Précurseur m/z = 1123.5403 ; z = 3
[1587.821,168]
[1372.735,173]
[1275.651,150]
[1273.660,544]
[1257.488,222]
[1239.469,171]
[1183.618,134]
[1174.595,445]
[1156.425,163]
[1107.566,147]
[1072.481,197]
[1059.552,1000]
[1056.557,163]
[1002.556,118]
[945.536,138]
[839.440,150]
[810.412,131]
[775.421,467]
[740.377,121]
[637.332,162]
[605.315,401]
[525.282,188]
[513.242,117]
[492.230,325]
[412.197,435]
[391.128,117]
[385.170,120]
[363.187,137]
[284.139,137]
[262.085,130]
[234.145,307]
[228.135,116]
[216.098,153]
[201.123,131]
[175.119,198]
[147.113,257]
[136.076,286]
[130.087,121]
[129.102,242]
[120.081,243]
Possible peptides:
#1 M[Oxidation]NEDTGTDYITPWQLSQVVDGGGIGIIEESK	99%
Mods: oxidation on M1 | Elemental formula: C145H226N36O54S | Theoretical neutral mass: 3367.5766 Da | Mass error: +6.7 ppm | Cleavages seen: 15 of 30 | Order not fixed by the main ion series: M1-N2, D4-T11, P12-L15, S16-Q17, D20-G21, G23-I24, G25-I26
Fragment assignments: 129.102 -> y1-H2O; 130.087 -> y1-NH3; 136.076 -> immonium Y; 147.113 -> y1; 201.123 -> int. LS; 216.098 -> int. SQ; 228.135 -> int. QV; 234.145 -> y2; 262.085 -> b2; 284.139 -> int. PW; 363.187 -> y3; 391.128 -> b3; 412.197 -> int. PWQ; 492.230 -> y4; 513.242 -> int. TPWQ; 525.282 -> int. PWQL; 605.315 -> y5; 637.332 -> y13²⁺; 740.377 -> int. PWQLSQ; 775.421 -> y7; 945.536 -> y9; 1002.556 -> y10; 1056.557 -> y20²⁺; 1174.595 -> y12; 1239.469 -> b11-H2O; 1257.488 -> b11; 1273.660 -> y13; 1372.735 -> y14; 1587.821 -> y16

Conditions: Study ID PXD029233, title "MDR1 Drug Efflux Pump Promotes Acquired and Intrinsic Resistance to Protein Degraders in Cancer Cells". Species: Homo sapiens. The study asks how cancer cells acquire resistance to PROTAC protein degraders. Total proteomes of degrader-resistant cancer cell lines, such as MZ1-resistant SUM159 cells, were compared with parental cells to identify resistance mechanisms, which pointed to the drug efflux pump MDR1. Experimental condition: strain: SUM159; material: cancer cells; resistance: MZ1-resistant; extract: total proteome. The protease here was trypsin. Fragmentation method: HCD.